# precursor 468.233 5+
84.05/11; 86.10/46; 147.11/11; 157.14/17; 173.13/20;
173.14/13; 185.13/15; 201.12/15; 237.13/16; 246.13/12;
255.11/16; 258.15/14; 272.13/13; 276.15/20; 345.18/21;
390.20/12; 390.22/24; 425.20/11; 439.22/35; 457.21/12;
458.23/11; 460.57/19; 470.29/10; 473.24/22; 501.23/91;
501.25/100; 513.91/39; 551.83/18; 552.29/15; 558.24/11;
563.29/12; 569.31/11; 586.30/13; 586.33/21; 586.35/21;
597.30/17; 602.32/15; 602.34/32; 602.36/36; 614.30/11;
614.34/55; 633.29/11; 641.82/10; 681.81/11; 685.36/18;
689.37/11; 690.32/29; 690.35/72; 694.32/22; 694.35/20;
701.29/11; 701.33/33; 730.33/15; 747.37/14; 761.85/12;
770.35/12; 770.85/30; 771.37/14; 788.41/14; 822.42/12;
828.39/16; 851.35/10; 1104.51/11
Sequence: DRTQIAIC[+57.0215]PNNHEVHIYEK (99%)
Chemical formula: C100H157N31O32S | Matched intensity: 46% | Bonds covered: 13 of 18 | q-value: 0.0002 | From protein: Actin-related protein 2/3 complex subunit 1B (ARPC1B, O15143) | Position in protein: 19-37 | Measured neutral mass: 2336.129 Da | Order not fixed by the main ion series: D1-R2, T3-Q4, N11-V14
Peak assignments:
84.05/11 [unknown]; 86.10/46 [immonium L/I]; 147.11/11 [y1]; 157.14/17 [internal IA-CO]; 173.13/20 [unknown];
173.14/13 [unknown]; 185.13/15 [internal IA]; 201.12/15 [unknown]; 237.13/16 [unknown]; 246.13/12 [unknown];
255.11/16 [b2-NH3]; 258.15/14 [y2-H2O]; 272.13/13 [b2]; 276.15/20 [y2]; 345.18/21 [y5²⁺];
390.20/12 [y9³⁺]; 390.22/24 [unknown]; 425.20/11 [unknown]; 439.22/35 [y3]; 457.21/12 [unknown];
458.23/11 [unknown]; 460.57/19 [y11³⁺]; 470.29/10 [unknown]; 473.24/22 [unknown]; 501.23/91 [unknown];
501.25/100 [b4]; 513.91/39 [y12³⁺]; 551.83/18 [unknown]; 552.29/15 [y4]; 558.24/11 [unknown];
563.29/12 [unknown]; 569.31/11 [unknown]; 586.30/13 [unknown]; 586.33/21 [unknown]; 586.35/21 [unknown];
597.30/17 [b5-NH3]; 602.32/15 [unknown]; 602.34/32 [unknown]; 602.36/36 [unknown]; 614.30/11 [unknown];
614.34/55 [b5]; 633.29/11 [y10-NH3²⁺]; 641.82/10 [y10²⁺]; 681.81/11 [y11-NH3²⁺]; 685.36/18 [b6];
689.37/11 [y5]; 690.32/29 [unknown]; 690.35/72 [y11²⁺]; 694.32/22 [unknown]; 694.35/20 [unknown];
701.29/11 [unknown]; 701.33/33 [unknown]; 730.33/15 [unknown]; 747.37/14 [unknown]; 761.85/12 [y12-NH3²⁺];
770.35/12 [y12²⁺]; 770.85/30 [unknown]; 771.37/14 [unknown]; 788.41/14 [unknown]; 822.42/12 [unknown];
828.39/16 [unknown]; 851.35/10 [unknown]; 1104.51/11 [unknown]

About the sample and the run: The sample was sourced from Homo sapiens. Deep one-shot shotgun proteome profiling of an adult human dermal fibroblast cell line using a two-meter monolithic silica C18 capillary column without prefractionation. Triplicate measurements were merged to build a customised protein database for a project on iPS cells. Peptides were generated by digestion with trypsin. Mass spectrometer: TripleTOF 5600.